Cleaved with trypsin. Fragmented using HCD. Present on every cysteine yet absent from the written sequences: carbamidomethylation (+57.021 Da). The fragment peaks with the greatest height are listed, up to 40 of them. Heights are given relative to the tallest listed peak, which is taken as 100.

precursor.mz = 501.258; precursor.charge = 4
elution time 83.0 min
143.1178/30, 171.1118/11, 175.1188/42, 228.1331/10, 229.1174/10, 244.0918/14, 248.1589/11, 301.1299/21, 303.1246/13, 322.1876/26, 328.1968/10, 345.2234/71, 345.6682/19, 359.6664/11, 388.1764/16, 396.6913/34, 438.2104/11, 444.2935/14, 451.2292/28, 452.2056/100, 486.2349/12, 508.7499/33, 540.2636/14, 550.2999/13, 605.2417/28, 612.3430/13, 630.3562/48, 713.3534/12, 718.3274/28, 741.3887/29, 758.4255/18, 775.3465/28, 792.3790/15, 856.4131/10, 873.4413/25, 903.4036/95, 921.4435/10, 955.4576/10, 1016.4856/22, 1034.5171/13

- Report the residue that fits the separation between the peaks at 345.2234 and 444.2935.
  The distance between the peaks is 99.0701, which fits the residue mass of valine (V), 99.0684.

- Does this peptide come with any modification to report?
  None to report.

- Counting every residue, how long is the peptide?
  19 residues.

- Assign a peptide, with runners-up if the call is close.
  GAHHSDIGQILDQEGVAVR - 99%

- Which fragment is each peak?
  175.1188 is y1 | 228.1331 is internal GVA | 229.1174 is internal DI | 244.0918 is internal DQ | 303.1246 is b6(2+) | 328.1968 is y3-NH3 | 345.2234 is y3 | 359.6664 is b7(2+) | 388.1764 is b8(2+) | 444.2935 is y4 | 452.2056 is b9(2+) | 508.7499 is b10(2+) | 605.2417 is b6 | 612.3430 is y6-H2O | 630.3562 is y6 | 718.3274 is b7 | 741.3887 is y7-NH3 | 775.3465 is b8 | 856.4131 is y8-NH3 | 873.4413 is y8 | 903.4036 is b9 | 1016.4856 is b10
Probably mixed in: AVYHLEAGNVEFR (3+), giving 171.1118 is b2 | 322.1876 is y2 | 451.2292 is y3 | 550.2999 is y4 | 921.4435 is y8 | 955.4576 is b9